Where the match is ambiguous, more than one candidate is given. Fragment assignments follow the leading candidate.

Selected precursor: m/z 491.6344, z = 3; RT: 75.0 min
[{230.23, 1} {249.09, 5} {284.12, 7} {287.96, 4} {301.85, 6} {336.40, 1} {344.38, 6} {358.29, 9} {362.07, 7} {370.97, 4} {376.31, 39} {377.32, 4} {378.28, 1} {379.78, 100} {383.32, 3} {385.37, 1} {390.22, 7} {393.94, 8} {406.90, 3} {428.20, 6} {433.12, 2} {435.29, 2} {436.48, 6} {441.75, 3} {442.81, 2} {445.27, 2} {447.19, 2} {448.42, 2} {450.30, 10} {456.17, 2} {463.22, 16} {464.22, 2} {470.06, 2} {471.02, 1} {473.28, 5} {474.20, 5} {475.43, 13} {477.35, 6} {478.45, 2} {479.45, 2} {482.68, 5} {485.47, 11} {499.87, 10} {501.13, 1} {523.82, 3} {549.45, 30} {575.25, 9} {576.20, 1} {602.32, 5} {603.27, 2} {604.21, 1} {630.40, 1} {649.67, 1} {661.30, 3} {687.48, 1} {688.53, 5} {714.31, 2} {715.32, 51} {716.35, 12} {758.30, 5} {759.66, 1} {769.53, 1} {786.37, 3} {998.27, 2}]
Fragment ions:
376.31  y1 +K[TMT6plex]
475.43  y2 +V
661.30  y4 +GE
379.78  y5²⁺ +P
436.48  y6²⁺ +L
602.32  b3 +[TMT6plex]-QPF
715.32  b4 +L
406.90  b5²⁺ +P
435.29  b6²⁺ +G
499.87  b7²⁺ +E
549.45  b8²⁺ +V
358.29  b1 or b4²⁺
377.32  y1 13C
603.27  b3 13C
716.35  b4 13C
Top hit: [TMT6plex]-QPFLPGEVK[TMT6plex] - 0.99
Modifications: a TMT 6/10/11-plex tag on the N-terminus and a TMT 6/10/11-plex tag on K9; Error: +0.6 ppm; Bonds covered: 6 of 8; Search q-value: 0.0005

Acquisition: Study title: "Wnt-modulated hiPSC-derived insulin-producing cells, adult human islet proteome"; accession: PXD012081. The sample is from Homo sapiens. Experimental condition: run type: fraction series; material: hiPSC-derived pancreatic endocrine cells and adult pancreatic islets (mixed in TMT pool); extract: basic pH reversed-phase peptide fraction. Enzymatic digestion was performed using trypsin. Fragment spectra were generated by CID and measured on Orbitrap Fusion. The fragment scans are low resolution (about ±0.5 m/z).